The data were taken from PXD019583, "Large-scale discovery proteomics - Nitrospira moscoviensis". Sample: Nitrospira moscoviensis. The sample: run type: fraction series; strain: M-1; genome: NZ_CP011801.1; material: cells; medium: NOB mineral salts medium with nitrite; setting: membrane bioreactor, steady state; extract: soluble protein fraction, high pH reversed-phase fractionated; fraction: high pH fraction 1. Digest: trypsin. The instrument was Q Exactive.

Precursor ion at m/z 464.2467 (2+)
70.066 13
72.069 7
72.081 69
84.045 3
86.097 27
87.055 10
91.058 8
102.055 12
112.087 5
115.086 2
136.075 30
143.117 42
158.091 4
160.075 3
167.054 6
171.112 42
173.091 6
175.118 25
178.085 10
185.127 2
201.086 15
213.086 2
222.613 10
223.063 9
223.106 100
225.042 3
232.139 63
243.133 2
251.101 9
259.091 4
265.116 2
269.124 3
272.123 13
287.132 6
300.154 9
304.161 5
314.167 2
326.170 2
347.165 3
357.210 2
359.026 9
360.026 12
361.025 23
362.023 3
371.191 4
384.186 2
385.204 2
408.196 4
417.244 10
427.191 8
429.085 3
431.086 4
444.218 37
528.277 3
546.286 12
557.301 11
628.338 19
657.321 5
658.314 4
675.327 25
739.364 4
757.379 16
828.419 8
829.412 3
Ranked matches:
1. VAEALPDGR (0.99)
Calculated monoisotopic mass: 926.4821 Da | Intensity explained: 58% | Species: Nitrospira moscoviensis | Measured neutral mass: 926.479 Da | Order not fixed by the main ion series: none
What each peak is: [(70.066, "P immonium"), (72.081, "V immonium"), (84.045, "E-H2O immonium"), (86.097, "L/I immonium"), (102.055, "E immonium"), (112.087, "R-NH3 immonium"), (143.117, "a2"), (158.091, "y1-NH3"), (171.112, "b2"), (173.091, "int AE-CO"), (175.118, "y1"), (185.127, "int AL"), (201.086, "int AE"), (213.086, "int PD"), (222.613, "y4 2+"), (232.139, "y2"), (272.123, "int AEA"), (300.154, "b3"), (314.167, "int EAL"), (326.170, "int LPD"), (347.165, "y3"), (371.191, "b4"), (385.204, "int AEAL"), (427.191, "y4-NH3"), (444.218, "y4"), (557.301, "y5"), (628.338, "y6"), (739.364, "y7-H2O"), (757.379, "y7"), (828.419, "y8")]